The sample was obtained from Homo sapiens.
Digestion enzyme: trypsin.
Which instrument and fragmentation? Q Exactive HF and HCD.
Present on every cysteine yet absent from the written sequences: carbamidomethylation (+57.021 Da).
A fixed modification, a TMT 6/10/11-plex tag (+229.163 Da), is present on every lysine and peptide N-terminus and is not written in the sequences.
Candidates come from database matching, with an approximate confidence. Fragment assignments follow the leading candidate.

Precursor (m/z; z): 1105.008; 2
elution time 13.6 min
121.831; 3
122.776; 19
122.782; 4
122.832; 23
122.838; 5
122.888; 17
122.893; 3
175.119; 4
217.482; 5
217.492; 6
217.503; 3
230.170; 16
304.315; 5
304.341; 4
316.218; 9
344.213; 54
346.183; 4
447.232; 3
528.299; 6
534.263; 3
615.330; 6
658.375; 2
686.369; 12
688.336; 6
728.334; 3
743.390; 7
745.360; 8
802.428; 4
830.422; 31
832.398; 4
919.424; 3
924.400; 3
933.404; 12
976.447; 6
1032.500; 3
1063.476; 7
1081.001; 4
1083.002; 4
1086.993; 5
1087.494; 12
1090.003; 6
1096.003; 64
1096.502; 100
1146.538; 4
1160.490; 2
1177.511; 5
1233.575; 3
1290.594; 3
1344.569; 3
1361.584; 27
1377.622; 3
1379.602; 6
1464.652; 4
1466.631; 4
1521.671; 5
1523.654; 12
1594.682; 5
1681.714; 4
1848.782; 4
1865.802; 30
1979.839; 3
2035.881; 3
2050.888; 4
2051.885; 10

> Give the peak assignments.
175.119 y1 +R | 346.183 y3 +GN | 447.232 y4 +T | 534.263 y5 +S | 688.336 y7 +PG | 745.360 y8 +G | 832.398 y9 +S | 919.424 y10 +S | 976.447 y11 +G | 1063.476 y12 +S | 1177.511 y13 +N | 1379.602 y14 +W[+15.9949] | 1466.631 y15 +S | 1523.654 y16 +G | 1594.682 y17 +A | 1681.714 y18 +S | 1865.802 y20 +PS | 933.404 y20++ | 344.213 b1 +N | 528.299 b3 +PS | 615.330 b4 +S | 686.369 b5 +A | 743.390 b6 +G | 830.422 b7 +S | 1032.500 b8 +W[+15.9949] | 1146.538 b9 +N | 1233.575 b10 +S | 1290.594 b11 +G | 1377.622 b12 +S | 1464.652 b13 +S | 1521.671 b14 +G | 728.334 y8-NH3 | 1160.490 y13-NH3 | 1361.584 y14-H2O | 1848.782 y20-NH3 | 924.400 y20-H2O++ | 316.218 a1 | 658.375 a5 | 802.428 a7 | 1096.003 precursor-H2O++ | 1096.502 precursor-NH3++ | 230.170 intact tag

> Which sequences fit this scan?
1. NPSSAGSW[+15.9949]NSGSSGPGSTGNR 90%

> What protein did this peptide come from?
Fibrinogen alpha chain (FGA, P02671), residues 288 to 308.

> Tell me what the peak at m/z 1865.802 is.
m/z 1865.802 = y20; the last 20 residues (PSSAGSWNSGSSGPGSTGNR), charge 1+.

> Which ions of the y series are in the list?
y1, y3, y4, y5, y7, y8, y9, y10, y11, y12, y13, y14, y15, y16, y17, y18 and y20.

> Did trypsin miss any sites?
None were missed.